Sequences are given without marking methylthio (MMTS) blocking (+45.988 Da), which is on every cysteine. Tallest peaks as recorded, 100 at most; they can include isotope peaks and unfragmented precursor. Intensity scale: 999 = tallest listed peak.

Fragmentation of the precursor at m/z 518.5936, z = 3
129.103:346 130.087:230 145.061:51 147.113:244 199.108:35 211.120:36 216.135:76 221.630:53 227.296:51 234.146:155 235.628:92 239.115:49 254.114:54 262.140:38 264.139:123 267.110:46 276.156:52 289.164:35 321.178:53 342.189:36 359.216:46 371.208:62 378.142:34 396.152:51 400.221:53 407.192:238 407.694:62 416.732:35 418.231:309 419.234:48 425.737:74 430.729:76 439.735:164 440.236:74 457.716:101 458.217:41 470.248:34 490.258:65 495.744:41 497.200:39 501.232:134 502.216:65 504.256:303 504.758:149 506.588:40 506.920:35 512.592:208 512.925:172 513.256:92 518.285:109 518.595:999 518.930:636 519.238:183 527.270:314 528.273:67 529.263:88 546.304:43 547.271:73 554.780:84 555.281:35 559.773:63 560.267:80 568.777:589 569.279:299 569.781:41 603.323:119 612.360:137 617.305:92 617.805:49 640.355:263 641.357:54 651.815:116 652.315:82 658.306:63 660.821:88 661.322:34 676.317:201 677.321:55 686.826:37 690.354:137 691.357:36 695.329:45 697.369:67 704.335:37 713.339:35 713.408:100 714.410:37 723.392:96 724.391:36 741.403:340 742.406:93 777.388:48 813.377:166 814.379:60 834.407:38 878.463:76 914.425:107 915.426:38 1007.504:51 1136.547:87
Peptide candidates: {"RANQGLTHEEPSSK": "confident"}
Mods: none
Explained intensity: 84%
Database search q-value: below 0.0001
Measured neutral mass: 1552.759 Da
Identified fragments: y1 = 147.113; y2 = 234.146; y3 = 321.178; y4 = 418.231; y5 = 547.271; y6 = 676.317; y7 = 813.377; y7(2+) = 407.192; y8 = 914.425; y8(2+) = 457.716; b3 = 342.189; b4 = 470.248; b4(2+) = 235.628; b5 = 527.270; b5(2+) = 264.139; b6 = 640.355; b7 = 741.403; b7(2+) = 371.208; b8 = 878.463; b8(2+) = 439.735; b9 = 1007.504; b9(2+) = 504.256; b10 = 1136.547; b10(2+) = 568.777; b11(2+) = 617.305; b12(2+) = 660.821; b13(2+) = 704.335; y1-18 = 129.103; y1-17 = 130.087; y2-18 = 216.135; y4-18 = 400.221; y5-18 = 529.263; y6-18 = 658.306; b2-17 = 211.120; b7-18 = 723.392; b8-18(2+) = 430.729; b9-17(2+) = 495.744; b10-18(2+) = 559.773; b10-17(2+) = 560.267; b12-18(2+) = 651.815; b13-18(2+) = 695.329; a6 = 612.360; a7 = 713.408; precursor-18(3+) = 512.592; precursor(3+) = 518.595; precursor(2+) = 777.388; internal TH = 239.115; internal HE = 267.110; internal HEE-18 = 378.142; internal HEE = 396.152; internal THEE = 497.200; y7(2+) isotope = 407.694; y4 isotope = 419.234; b8(2+) isotope = 440.236; y8(2+) isotope = 458.217; b9(2+) isotope = 504.758; precursor-18(3+) isotope = 512.925; precursor-18(3+) 2nd isotope = 513.256; precursor(3+) isotope = 518.930; b5 isotope = 528.273; b10(2+) isotope = 569.279; b10(2+) 2nd isotope = 569.781; b11(2+) isotope = 617.805; b6 isotope = 641.357; b12-18(2+) isotope = 652.315; b12(2+) isotope = 661.322; y6 isotope = 677.321; a7 isotope = 714.410; b7-18 isotope = 724.391; b7 isotope = 742.406; y7 isotope = 814.379; y8 isotope = 915.426

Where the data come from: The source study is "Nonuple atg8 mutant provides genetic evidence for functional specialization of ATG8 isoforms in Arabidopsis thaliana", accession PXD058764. Organism(s): Arabidopsis thaliana. Seedlings in ½ MS or nitrogen-free ½ MS overnight, 50 µM biotin 1 h; streptavidin pull-down, on-bead trypsin digestion; nanoLC C18 120 min gradient, Orbitrap Exploris 480 DDA with FAIMS (CV −45/−60/−75 V). Recorded for this sample: strain: Col-0; material: seedlings, 7-day-old; extract: streptavidin pull-down of biotinylated proteins, on-bead trypsin digest. Digestion: trypsin. The spectra come from Orbitrap Exploris 480, and fragmentation was by HCD.